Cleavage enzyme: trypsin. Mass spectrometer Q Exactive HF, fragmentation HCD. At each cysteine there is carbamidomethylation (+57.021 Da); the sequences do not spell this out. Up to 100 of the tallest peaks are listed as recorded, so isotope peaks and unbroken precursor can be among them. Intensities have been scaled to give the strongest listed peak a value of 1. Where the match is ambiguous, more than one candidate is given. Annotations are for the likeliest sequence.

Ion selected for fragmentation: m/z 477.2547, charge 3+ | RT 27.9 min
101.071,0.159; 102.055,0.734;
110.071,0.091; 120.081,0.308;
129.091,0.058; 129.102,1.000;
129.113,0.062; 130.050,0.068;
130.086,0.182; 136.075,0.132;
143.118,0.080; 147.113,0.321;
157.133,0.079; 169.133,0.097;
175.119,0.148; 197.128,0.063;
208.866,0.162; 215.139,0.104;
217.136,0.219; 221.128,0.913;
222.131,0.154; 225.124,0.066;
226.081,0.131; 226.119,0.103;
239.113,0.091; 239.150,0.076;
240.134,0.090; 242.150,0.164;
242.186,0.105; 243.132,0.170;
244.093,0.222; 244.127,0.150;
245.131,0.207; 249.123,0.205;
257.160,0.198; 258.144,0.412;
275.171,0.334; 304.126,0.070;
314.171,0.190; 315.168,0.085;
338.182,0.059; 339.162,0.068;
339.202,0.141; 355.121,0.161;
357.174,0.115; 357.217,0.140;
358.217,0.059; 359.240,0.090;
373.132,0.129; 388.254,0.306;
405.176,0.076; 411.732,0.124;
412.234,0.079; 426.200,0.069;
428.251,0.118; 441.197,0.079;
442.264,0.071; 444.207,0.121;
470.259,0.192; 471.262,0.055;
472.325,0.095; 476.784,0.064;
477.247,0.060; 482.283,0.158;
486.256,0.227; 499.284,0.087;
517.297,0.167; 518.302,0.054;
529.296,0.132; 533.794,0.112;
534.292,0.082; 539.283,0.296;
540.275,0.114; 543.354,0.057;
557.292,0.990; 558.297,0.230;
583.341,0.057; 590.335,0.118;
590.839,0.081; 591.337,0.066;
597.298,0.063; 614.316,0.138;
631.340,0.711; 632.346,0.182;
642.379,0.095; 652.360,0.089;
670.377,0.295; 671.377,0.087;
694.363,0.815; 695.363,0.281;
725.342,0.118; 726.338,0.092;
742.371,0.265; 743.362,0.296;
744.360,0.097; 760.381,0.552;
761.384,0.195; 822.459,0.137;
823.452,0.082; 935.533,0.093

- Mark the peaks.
  imm Q = 101.071 | imm E = 102.055 | y1-H2O = 129.102 | y1-NH3 = 130.086 | y1 = 147.113 | b2-H2O = 226.119 | b2 = 244.127 | y2-H2O = 257.160 | y2-NH3 = 258.144 | y2 = 275.171 | IEA internal = 314.171 | b3-H2O = 339.202 | ENE-H2O internal = 355.121 | LEN internal = 357.174 | b3 = 357.217 | ENE internal = 373.132 | y3 = 388.254 | KIEA internal = 442.264 | b4 = 486.256 | y4-H2O = 499.284 | y4 = 517.297 | y4 isotope = 518.302 | a5 = 529.296 | b5-H2O = 539.283 | b5 = 557.292 | b5 isotope = 558.297 | y5-NH3 = 614.316 | y5 = 631.340 | y5 isotope = 632.346 | a6 = 642.379 | b6-H2O = 652.360 | b6 = 670.377 | b6 isotope = 671.377 | y6-H2O = 742.371 | y6-NH3 = 743.362 | y6-NH3 isotope = 744.360 | y6 = 760.381 | y6 isotope = 761.384

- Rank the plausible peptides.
  DKIEALENELQK
P(correct): 99%

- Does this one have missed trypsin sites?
  1, located after K2.